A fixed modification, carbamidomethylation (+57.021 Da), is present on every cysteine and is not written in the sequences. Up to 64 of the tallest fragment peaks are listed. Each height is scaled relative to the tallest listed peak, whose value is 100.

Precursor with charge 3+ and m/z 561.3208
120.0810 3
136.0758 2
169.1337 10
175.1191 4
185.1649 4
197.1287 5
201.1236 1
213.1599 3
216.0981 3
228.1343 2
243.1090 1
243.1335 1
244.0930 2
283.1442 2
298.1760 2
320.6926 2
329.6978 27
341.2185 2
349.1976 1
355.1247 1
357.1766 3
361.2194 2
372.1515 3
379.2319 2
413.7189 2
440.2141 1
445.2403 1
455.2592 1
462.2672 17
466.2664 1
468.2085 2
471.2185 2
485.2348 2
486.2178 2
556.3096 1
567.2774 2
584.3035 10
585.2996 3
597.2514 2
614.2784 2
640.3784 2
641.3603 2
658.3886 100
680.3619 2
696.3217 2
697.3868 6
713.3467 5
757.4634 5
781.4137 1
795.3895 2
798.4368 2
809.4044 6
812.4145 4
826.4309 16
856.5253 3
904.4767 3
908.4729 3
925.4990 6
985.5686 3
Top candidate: IVQNEIEVVPVTSVR [99%]
Mods: none; Theoretical neutral mass: 1680.9410 Da; Source protein: Sll1762 protein (sll1762, P73643); Observed mass: 1680.941 Da; Order not shown by the fragments: I1-V2, P10-V11, S13-V14
Assignments:
169.13,int(VP-CO)
175.12,y1
185.16,a2
197.13,int(VP)
201.12,int(VT)
213.16,b2
216.10,int(NE-CO)
228.13,int(VQ)
243.11,int(QN)
243.13,int(EI)
244.09,int(NE)
298.18,int(PVT)
320.69,y6-H2O++
329.70,y6++
341.22,b3
357.18,int(NEI)
361.22,y3
372.15,int(QNE)
379.23,y7++
445.24,y4-NH3
455.26,b4
462.27,y4
471.22,int(VQNE)
485.23,int(QNEI)
486.22,int(NEIE)
556.31,a5
567.28,b5-NH3
584.30,b5
640.38,y6-H2O
641.36,y6-NH3
658.39,y6
680.36,b6-NH3
697.39,b6
757.46,y7
798.44,a7
809.40,b7-NH3
826.43,b7
856.53,y8
908.47,b8-NH3
925.50,b8
985.57,y9

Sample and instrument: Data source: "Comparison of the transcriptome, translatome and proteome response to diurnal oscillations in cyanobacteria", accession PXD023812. Sample from Synechocystis sp. PCC 6803 substr. GT-I. Sample conditions: strain: PCC 6803 substrain GT-I; material: cells; medium: BG-11; setting: turbidostat photobioreactor, artificial day-night light regime, 7% CO2. The digesting enzyme was trypsin. The instrument was Q Exactive HF, and the fragmentation method was HCD.